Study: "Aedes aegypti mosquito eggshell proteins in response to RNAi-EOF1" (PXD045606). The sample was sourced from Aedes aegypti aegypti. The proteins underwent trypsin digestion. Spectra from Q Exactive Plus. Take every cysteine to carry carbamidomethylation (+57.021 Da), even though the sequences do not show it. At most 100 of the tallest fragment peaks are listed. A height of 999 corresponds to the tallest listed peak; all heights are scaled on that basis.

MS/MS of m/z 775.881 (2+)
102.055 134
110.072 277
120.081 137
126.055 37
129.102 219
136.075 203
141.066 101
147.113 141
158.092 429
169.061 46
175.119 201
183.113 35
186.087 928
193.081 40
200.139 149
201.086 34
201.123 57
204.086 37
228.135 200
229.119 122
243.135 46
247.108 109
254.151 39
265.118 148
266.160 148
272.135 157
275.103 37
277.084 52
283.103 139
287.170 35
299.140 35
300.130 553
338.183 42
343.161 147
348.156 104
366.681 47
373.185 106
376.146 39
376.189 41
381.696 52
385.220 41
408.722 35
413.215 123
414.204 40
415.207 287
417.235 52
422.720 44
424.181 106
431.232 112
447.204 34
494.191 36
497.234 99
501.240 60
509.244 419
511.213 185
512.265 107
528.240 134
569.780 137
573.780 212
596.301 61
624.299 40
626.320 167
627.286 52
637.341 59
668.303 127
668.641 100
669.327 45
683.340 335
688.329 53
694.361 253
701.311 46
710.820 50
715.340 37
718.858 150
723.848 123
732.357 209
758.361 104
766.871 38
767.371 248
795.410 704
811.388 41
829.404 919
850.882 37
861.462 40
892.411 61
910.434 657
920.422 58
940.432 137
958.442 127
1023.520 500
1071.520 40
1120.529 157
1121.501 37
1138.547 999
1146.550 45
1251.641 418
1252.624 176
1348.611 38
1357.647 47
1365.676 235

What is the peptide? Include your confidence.
NANLDLDTGKGNYR
Confidence: almost certain, 99%
Next best: n/a

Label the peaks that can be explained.
175.12  y1
338.18  y2
509.24  y4
637.34  y5
694.36  y6
795.41  y7
910.43  y8
1023.52  y9
512.27  y9 2+
1138.55  y10
569.78  y10 2+
1251.64  y11
626.32  y11 2+
1365.68  y12
683.34  y12 2+
718.86  y13 2+
186.09  b2
300.13  b3
413.22  b4
528.24  b5
447.20  y8-NH3 2+
1120.53  y10-H2O
169.06  b2-NH3
283.10  b3-NH3
511.21  b5-NH3
624.30  b6-NH3
158.09  a2
272.14  a3
385.22  a4
766.87  prec-H2O 2+
767.37  prec-NH3 2+
200.14  int. NL-CO
201.12  int. LD-CO
228.14  int. NL
229.12  int. LD
287.17  int. TGK
343.16  int. NLD
136.08  Imm-Y